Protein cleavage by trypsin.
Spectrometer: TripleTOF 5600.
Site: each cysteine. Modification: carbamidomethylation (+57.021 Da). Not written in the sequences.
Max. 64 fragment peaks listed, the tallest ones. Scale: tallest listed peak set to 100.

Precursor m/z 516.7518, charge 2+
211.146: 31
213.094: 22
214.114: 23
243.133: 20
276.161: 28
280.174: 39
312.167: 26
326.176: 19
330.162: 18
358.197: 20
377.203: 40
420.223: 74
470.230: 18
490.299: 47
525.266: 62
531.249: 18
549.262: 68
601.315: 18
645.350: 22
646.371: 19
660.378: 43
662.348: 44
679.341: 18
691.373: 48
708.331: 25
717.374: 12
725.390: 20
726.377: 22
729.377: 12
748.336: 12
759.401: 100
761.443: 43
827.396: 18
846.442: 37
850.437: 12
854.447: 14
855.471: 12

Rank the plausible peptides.
ADSPLESGTR
Chance of being right: 99%

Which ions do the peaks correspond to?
{"276.161": "y2", "420.223": "y4", "531.249": "y5-H2O", "549.262": "y5", "662.348": "y6", "759.401": "y7", "846.442": "y8"}

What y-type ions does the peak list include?
y2, y4, y5, y6, y7 and y8.

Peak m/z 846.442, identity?
m/z 846.442 is assigned as y8, that is, the last 8 residues (SPLESGTR), charge 1+.